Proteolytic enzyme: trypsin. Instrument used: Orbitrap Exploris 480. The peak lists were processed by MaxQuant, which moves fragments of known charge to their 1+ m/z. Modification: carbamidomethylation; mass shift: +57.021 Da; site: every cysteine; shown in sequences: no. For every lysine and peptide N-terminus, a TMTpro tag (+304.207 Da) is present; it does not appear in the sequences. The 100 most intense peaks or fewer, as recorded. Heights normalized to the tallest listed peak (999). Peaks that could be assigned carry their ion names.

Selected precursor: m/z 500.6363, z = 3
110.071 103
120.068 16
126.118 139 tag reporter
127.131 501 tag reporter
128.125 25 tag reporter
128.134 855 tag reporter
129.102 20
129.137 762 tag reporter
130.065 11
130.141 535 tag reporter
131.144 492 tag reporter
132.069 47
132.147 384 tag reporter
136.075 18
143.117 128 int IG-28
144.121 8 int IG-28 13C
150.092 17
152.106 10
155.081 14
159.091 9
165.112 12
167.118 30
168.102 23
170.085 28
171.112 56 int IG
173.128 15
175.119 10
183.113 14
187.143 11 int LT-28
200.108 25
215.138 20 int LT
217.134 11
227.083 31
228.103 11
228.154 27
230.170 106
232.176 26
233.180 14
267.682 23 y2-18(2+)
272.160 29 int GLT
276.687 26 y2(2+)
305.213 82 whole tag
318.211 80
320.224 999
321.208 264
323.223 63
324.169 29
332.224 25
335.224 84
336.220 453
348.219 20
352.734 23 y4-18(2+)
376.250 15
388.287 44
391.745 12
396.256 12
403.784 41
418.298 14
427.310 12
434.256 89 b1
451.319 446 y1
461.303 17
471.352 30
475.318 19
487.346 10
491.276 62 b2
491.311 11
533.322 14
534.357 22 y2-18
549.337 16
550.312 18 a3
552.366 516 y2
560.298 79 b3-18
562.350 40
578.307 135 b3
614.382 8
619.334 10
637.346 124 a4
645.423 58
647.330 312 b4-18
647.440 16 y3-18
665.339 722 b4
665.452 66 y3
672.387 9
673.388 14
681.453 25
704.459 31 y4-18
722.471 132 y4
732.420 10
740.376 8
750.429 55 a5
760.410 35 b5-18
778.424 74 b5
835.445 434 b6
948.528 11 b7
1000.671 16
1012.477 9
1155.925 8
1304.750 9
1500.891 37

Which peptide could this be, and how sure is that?
EGSSIGLTK
Posterior probability: 0.99

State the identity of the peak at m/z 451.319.
That's y1 at m/z 451.319, in other words the last residue (K), charge 1+.

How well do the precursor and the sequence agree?
The expected m/z is 500.6357, making the error +1.2 ppm.

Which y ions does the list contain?
y1, y2, y3 and y4.